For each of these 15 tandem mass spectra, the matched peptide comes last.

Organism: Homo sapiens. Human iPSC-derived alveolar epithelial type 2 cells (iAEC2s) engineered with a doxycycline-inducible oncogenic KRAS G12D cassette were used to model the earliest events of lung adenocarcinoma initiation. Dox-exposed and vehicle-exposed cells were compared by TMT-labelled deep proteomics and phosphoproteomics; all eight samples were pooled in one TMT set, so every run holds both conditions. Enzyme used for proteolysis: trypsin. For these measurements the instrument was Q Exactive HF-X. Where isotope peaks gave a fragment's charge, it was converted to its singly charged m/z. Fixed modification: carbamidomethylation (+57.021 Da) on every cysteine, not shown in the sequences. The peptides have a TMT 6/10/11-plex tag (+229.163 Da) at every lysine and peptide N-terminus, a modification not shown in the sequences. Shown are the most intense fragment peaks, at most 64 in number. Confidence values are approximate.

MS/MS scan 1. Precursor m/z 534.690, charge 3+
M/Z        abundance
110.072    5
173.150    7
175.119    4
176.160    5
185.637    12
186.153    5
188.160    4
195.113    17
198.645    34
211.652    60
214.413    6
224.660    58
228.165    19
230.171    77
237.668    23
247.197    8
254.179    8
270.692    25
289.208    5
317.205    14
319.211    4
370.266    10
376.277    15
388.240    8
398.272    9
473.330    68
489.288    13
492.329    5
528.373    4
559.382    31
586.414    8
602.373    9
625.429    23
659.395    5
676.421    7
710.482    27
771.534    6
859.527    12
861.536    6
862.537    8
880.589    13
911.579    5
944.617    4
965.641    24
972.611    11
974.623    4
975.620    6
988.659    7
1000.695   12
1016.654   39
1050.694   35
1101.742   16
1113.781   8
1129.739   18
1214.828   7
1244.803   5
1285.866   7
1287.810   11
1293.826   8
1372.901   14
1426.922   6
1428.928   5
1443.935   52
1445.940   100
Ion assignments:
mz,ion
376.277,y1
473.330,y2
586.414,y3
1000.695,y5
1113.781,y6
1214.828,y7
1285.866,y8
317.205,b1
388.240,b2
489.288,b3
602.373,b4
659.395,b5
1016.654,b6
1129.739,b7
289.208,a1
988.659,a6
1101.742,a7
528.373,int LGK
625.429,int GKIP
230.171,cleaved tag
Proposed peptide: SATLGKIPK, 0.99
Calculated mass: 1601.0485 Da
Matched intensity: 33%
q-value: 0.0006

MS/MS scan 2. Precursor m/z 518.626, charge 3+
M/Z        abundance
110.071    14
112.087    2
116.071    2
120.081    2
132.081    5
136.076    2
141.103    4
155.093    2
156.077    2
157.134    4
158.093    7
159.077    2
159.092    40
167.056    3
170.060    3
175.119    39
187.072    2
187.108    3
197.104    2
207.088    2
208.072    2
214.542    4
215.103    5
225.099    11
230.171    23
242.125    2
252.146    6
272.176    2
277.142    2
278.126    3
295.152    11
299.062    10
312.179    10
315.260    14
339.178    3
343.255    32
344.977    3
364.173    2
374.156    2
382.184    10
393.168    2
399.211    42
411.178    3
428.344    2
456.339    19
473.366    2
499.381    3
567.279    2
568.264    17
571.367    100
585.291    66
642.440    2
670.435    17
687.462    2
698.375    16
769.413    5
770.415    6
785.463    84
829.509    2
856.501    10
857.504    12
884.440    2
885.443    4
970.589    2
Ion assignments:
mz,ion
175.119,y1
312.179,y2
399.211,y3
585.291,y4
698.375,y5
769.413,y6
884.440,y7
343.255,b1
456.339,b2
571.367,b3
670.435,b4
785.463,b5
856.501,b6
158.093,y1-NH3
295.152,y2-NH3
382.184,y3-NH3
567.279,y4-H2O
568.264,y4-NH3
315.260,a1
428.344,a2
642.440,a4
159.077,int DA-CO
187.072,int DA
187.108,int DV-CO
197.104,int SH-CO
207.088,int SH-H2O
215.103,int DV
225.099,int SH
393.168,int WSH-H2O
411.178,int WSH
110.071,imm(H)
112.087,imm(R-NH3)
159.092,imm(W)
230.171,cleaved tag
Proposed peptide: IIDVDALWSHR, 0.99
Calculated mass: 1552.8565 Da
Matched intensity: 86%
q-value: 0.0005

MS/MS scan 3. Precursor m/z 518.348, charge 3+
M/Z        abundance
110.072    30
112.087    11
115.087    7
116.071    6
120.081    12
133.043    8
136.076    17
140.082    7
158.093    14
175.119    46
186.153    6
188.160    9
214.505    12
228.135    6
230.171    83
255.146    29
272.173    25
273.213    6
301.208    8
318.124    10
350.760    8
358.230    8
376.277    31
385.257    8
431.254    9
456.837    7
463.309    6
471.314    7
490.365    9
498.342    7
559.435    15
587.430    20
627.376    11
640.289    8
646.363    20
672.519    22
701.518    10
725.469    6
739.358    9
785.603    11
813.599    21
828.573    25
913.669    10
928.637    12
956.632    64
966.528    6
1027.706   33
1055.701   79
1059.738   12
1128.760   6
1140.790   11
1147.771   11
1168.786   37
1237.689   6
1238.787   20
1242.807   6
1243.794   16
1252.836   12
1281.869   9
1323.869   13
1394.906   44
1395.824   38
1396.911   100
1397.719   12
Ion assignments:
mz,ion
175.119,y1
272.173,y2
385.257,y3
498.342,y4
725.469,y6
1252.836,y9
301.208,b1
358.230,b2
471.314,b3
828.573,b4
956.632,b5
1055.701,b6
1168.786,b7
1281.869,b8
158.093,y1-NH3
255.146,y2-NH3
273.213,a1
928.637,a5
1027.706,a6
1140.790,a7
112.087,imm(R-NH3)
230.171,cleaved tag
Proposed peptide: AGLKQVIIPR, 0.99
Calculated mass: 1552.0230 Da
Matched intensity: 46%
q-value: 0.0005

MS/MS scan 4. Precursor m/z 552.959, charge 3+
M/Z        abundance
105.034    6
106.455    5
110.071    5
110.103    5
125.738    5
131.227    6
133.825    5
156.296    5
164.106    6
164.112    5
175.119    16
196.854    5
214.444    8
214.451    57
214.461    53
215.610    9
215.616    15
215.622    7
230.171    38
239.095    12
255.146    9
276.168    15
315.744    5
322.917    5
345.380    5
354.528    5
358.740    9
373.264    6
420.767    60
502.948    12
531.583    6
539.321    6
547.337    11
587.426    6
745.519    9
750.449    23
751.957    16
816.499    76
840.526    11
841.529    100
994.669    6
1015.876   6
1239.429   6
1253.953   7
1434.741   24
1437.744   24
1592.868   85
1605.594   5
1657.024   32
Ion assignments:
mz,ion
175.119,y1
276.168,y2
587.426,b1
358.740,b2 2+
230.171,cleaved tag
Proposed peptide: KESTNSM[+15.9949]ETR, 0.90
Calculated mass: 1655.8554 Da
Matched intensity: 10%
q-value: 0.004

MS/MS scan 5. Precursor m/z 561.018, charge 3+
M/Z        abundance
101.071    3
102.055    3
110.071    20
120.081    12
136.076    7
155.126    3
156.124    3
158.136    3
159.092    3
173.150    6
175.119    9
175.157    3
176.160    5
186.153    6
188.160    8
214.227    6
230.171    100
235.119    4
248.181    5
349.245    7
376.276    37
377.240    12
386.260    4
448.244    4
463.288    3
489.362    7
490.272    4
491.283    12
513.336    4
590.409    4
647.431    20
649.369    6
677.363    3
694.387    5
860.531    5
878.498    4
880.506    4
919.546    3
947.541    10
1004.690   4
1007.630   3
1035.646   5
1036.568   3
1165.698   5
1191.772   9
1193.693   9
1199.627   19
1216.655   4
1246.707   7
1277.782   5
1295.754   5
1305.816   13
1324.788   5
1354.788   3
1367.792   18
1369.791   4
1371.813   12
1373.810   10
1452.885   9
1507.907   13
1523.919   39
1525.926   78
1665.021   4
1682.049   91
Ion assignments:
mz,ion
376.276,y1
489.362,y2
590.409,y3
647.431,y4
1004.690,y5
377.240,b1
491.283,b2
677.363,b3
349.245,a1
463.288,a2
649.369,a3
120.081,imm(F)
159.092,imm(W)
230.171,cleaved tag
Proposed peptide: FNWKGTIK, 0.99
Calculated mass: 1680.0331 Da
Matched intensity: 31%
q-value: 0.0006

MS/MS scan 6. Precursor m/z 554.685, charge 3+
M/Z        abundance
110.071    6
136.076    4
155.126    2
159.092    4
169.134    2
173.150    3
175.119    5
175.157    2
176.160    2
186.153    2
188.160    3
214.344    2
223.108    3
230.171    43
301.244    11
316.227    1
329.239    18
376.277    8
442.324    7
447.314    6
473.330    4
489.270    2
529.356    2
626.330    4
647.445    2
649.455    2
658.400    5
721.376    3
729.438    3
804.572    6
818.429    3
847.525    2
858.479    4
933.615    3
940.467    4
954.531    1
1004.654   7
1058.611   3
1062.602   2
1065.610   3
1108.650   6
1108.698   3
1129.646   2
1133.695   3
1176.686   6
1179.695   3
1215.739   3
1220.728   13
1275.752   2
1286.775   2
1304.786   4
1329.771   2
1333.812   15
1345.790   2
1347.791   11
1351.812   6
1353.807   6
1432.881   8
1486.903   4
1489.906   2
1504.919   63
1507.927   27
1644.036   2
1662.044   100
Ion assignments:
mz,ion
376.277,y1
447.314,y2
804.572,y3
933.615,y4
1004.654,y5
1133.695,y6
1220.728,y7
1333.812,y8
329.239,b1
442.324,b2
529.356,b3
658.400,b4
729.438,b5
858.479,b6
1215.739,b7
1286.775,b8
301.244,a1
1662.044,p
230.171,cleaved tag
Proposed peptide: VISEAEKAK, 0.99
Calculated mass: 1661.0332 Da
Matched intensity: 53%
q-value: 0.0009

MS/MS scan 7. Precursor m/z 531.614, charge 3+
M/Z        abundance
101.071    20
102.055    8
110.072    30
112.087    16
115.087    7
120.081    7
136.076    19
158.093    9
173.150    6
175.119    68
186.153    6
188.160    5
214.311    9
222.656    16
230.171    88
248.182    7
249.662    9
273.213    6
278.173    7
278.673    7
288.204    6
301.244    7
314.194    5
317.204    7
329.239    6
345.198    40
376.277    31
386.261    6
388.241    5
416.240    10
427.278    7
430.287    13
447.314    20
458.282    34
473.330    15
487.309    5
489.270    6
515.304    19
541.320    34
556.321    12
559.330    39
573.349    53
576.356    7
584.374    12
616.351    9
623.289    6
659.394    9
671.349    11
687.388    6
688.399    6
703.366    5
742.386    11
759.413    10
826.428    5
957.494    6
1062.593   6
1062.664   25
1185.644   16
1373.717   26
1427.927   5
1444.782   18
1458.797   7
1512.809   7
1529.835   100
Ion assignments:
mz,ion
175.119,y1
222.656,y3 2+
573.349,y4
759.413,y6
345.198,b1
458.282,b2
559.330,b3
687.388,b4
158.093,y1-NH3
314.194,y2-NH3
427.278,y3-NH3
556.321,y4-NH3
278.173,y4-H2O 2+
671.349,y5-NH3
742.386,y6-NH3
541.320,b3-H2O
317.204,a1
430.287,a2
659.394,a4
101.071,imm(Q)
102.055,imm(E)
112.087,imm(R-NH3)
230.171,cleaved tag
Proposed peptide: DLTQM[+15.9949]ADELRR, 0.99
Calculated mass: 1591.8191 Da
Matched intensity: 50%
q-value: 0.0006

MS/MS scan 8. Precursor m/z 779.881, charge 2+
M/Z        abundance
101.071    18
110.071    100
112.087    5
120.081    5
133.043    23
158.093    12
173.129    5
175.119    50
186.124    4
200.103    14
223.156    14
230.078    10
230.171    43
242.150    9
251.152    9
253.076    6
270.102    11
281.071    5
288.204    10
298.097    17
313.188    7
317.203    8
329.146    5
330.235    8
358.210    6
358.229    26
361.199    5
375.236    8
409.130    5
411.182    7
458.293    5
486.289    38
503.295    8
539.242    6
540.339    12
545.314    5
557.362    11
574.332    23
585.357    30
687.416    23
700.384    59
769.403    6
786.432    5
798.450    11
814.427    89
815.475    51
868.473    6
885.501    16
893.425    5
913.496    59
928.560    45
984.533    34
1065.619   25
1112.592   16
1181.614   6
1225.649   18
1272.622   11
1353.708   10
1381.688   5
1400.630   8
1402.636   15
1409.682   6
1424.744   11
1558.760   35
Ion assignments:
mz,ion
175.119,y1
317.203,b1
545.314,b3
893.425,b6
158.093,y1-NH3
1558.760,p
112.087,imm(R-NH3)
120.081,imm(F)
133.043,imm(C(cam))
230.171,cleaved tag
Proposed peptide: SVESTCLCFAR, 0.90
Calculated mass: 1557.7482 Da
Matched intensity: 16%
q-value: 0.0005

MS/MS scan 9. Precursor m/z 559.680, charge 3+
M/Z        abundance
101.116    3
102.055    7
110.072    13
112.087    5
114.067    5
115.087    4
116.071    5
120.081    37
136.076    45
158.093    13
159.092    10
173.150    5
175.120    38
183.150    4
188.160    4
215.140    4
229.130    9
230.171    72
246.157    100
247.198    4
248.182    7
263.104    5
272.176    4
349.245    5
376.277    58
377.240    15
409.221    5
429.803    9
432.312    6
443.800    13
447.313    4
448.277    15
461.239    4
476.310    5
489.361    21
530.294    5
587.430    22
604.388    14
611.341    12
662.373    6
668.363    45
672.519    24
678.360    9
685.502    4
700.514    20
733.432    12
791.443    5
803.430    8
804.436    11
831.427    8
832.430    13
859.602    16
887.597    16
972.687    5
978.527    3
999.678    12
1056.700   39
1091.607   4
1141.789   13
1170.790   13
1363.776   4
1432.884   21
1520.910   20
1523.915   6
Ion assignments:
mz,ion
175.120,y1
246.157,y2
678.360,y6
791.443,y7
587.430,b1
700.514,b2
443.800,b3 2+
999.678,b4
1056.700,b5
158.093,y1-NH3
229.130,y2-NH3
672.519,a2
112.087,imm(R-NH3)
120.081,imm(F)
159.092,imm(W)
230.171,cleaved tag
Proposed peptide: KIWLGLFDAR, 0.99
Calculated mass: 1676.0179 Da
Matched intensity: 45%
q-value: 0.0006

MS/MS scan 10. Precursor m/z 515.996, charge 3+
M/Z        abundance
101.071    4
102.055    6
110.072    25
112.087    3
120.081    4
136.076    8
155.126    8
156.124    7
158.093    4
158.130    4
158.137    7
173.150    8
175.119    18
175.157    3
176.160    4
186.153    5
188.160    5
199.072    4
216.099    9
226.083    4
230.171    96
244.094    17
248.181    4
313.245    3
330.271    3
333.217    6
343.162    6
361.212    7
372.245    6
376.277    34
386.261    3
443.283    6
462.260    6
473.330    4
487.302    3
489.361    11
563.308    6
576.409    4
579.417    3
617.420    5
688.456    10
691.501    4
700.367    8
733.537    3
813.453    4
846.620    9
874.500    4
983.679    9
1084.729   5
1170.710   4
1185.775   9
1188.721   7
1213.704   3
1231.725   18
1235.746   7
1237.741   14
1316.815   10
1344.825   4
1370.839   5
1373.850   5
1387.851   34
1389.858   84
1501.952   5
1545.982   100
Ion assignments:
mz,ion
376.277,y1
733.537,y2
846.620,y3
983.679,y4
1084.729,y5
1185.775,y6
361.212,b1
462.260,b2
563.308,b3
700.367,b4
813.453,b5
1170.710,b6
333.217,a1
1545.982,p
110.072,imm(H)
230.171,cleaved tag
Proposed peptide: MTTHLKK, 0.99
Calculated mass: 1544.9681 Da
Matched intensity: 45%
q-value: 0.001

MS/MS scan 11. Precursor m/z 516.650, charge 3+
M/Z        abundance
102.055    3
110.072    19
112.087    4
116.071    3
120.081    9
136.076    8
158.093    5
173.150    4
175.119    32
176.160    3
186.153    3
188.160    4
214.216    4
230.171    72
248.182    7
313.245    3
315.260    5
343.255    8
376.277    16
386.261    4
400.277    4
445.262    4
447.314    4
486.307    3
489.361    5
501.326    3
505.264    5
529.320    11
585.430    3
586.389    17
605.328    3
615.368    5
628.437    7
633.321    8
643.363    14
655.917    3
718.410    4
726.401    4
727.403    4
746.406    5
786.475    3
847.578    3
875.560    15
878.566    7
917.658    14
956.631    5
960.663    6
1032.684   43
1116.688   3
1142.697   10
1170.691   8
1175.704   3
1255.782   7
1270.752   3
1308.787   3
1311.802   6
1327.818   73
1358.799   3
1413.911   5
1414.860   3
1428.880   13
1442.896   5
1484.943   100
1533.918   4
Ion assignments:
mz,ion
175.119,y1
343.255,b1
400.277,b2
529.320,b3
643.363,b4
158.093,y1-NH3
628.437,y3-NH3
726.401,b5-CH4SO
315.260,a1
501.326,a3
615.368,a4
102.055,imm(E)
112.087,imm(R-NH3)
230.171,cleaved tag
Proposed peptide: LGENM[+15.9949]ILKR, 0.90
Calculated mass: 1546.9271 Da
Matched intensity: 26%
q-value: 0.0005

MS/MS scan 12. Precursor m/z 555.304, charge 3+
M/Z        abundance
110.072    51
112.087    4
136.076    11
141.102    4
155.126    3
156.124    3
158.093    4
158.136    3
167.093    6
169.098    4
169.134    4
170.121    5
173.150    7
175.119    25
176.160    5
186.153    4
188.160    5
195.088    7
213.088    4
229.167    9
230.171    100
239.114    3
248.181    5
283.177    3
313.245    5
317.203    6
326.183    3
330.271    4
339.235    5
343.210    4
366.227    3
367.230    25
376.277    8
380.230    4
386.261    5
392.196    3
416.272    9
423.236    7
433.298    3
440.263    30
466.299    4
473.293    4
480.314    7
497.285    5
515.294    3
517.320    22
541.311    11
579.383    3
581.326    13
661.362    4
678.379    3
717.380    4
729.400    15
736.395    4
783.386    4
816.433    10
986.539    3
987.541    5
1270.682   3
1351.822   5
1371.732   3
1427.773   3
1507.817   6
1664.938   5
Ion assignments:
mz,ion
175.119,y1
343.210,y3
440.263,y4
541.311,y5
317.203,b1
416.272,b2
517.320,b3
729.400,b5
816.433,b6
986.539,b8
158.093,y1-NH3
326.183,y3-NH3
423.236,y4-NH3
717.380,y7-H2O
736.395,b13-H2O 2+
110.072,imm(H)
112.087,imm(R-NH3)
230.171,cleaved tag
Proposed peptide: SVTPDSLGHTPPAR, 0.99
Calculated mass: 1662.8892 Da
Matched intensity: 56%
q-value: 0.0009

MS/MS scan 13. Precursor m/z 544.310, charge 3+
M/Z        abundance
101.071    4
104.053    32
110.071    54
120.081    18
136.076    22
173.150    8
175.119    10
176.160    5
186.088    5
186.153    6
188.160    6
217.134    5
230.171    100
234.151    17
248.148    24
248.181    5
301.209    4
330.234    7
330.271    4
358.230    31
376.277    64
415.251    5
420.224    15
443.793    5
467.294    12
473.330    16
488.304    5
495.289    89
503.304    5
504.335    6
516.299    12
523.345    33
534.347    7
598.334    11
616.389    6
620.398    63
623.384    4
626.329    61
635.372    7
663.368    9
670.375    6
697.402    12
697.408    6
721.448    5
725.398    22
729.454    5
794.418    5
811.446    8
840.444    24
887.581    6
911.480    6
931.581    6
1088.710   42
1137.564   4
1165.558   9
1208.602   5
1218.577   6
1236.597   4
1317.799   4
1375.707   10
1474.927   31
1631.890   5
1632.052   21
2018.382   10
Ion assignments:
mz,ion
376.277,y1
523.345,y2
620.398,y3
721.448,y4
503.304,y7 2+
358.230,b1
495.289,b2
248.148,b2 2+
626.329,b3
725.398,b4
420.224,b5 2+
330.234,a1
467.294,a2
598.334,a3
697.402,a4
186.088,int NA
101.071,imm(Q)
104.053,imm(M)
110.071,imm(H)
120.081,imm(F)
230.171,cleaved tag
Proposed peptide: QHMVNATPFK, 0.99
Calculated mass: 1629.9067 Da
Matched intensity: 63%
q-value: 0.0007

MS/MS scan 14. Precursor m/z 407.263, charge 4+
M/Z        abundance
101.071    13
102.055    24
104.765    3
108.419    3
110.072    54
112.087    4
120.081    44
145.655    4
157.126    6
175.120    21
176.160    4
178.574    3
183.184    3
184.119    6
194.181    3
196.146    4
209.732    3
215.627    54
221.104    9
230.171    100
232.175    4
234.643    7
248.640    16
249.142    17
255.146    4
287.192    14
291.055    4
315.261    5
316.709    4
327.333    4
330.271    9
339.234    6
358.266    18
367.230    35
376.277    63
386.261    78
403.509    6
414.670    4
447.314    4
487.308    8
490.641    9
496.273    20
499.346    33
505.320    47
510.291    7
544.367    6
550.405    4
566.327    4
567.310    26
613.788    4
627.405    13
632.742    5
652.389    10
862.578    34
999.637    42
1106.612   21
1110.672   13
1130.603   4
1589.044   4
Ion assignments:
mz,ion
376.277,y1
505.320,y2
862.578,y3
999.637,y4
287.192,b1
386.261,b2
499.346,b3
627.405,b4
487.308,y2-H2O
1110.672,y5-NH3
358.266,a2
101.071,imm(Q)
102.055,imm(E)
110.072,imm(H)
230.171,cleaved tag
Proposed peptide: GVIQHKEK, 0.99
Calculated mass: 1625.0233 Da
Matched intensity: 57%
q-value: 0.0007

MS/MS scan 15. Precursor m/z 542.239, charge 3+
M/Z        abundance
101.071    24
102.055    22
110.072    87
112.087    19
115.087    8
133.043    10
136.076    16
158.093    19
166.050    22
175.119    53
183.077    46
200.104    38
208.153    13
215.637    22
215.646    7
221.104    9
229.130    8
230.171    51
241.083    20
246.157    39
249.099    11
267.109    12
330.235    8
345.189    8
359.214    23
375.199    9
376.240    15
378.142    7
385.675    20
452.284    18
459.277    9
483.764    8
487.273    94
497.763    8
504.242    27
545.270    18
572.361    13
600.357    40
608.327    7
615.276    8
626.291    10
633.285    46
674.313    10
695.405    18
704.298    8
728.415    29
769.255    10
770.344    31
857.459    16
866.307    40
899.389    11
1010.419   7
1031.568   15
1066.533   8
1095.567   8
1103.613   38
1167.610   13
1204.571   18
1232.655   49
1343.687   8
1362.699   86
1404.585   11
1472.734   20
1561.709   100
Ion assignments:
mz,ion
175.119,y1
769.255,y6
866.307,y7
158.093,y1-NH3
695.405,b4-CH4SO
1066.533,b8-CH4SO
102.055,imm(E)
112.087,imm(R-NH3)
133.043,imm(C(cam))
230.171,cleaved tag
Proposed peptide: M[+15.9949]RPEPGGCCCR, 0.90
Calculated mass: 1623.6941 Da
Matched intensity: 17%
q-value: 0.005